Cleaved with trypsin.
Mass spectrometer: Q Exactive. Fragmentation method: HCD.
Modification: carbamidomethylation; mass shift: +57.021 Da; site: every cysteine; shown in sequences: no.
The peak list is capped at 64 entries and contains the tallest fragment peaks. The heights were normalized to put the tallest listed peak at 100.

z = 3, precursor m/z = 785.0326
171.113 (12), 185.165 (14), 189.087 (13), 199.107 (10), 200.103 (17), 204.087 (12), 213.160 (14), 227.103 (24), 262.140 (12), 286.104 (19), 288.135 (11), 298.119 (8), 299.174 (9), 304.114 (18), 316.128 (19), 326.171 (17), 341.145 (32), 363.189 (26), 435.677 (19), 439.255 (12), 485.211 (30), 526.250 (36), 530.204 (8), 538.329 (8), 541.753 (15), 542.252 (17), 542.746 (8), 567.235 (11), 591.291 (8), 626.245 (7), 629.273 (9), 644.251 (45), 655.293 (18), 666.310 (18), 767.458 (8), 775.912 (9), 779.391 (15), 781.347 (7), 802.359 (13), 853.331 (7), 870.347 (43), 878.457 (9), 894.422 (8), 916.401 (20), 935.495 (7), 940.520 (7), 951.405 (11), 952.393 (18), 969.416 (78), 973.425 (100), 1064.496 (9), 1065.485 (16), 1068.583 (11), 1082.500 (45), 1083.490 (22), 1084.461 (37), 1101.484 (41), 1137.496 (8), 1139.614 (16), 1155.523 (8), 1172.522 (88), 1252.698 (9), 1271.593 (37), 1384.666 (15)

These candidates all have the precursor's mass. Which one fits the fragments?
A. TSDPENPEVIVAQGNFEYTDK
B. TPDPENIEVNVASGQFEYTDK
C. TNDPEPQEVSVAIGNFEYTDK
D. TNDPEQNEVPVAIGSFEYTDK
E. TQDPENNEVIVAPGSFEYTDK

Choice A (TSDPENPEVIVAQGNFEYTDK). The number of matched b and y ions is 18 for A, 6 for B, 7 for C, 5 for D and 5 for E.

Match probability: 99%
Ions assigned:
- 973.425: y8
- 1172.522: y10
- 969.416: b9
- 644.251: b6
- 1082.500: b10
- 870.347: b8
- 1101.484: y9
- 1271.593: y11
- 1084.461: y9-NH3
- 526.250: y4
- 341.145: PEN internal
- 363.189: y3
- 227.103: PE internal
- 916.401: y7
- 286.104: b3-H2O
- 655.293: y5
- 666.310: PENPEV internal
- 952.393: b9-NH3
- 304.114: b3
- 326.171: PEV internal
- 200.103: AQ internal
- 1384.666: y12
- 185.165: VI-CO internal
- 213.160: VI internal
- 802.359: y6
- 189.087: b2
- 262.140: y2
- 439.255: PEVI internal
- 171.113: VA internal
- 951.405: b9-H2O
- 199.107: PE-CO internal
- 1064.496: b10-H2O
- 299.174: VAQ internal
- 530.204: b5
- 626.245: b6-H2O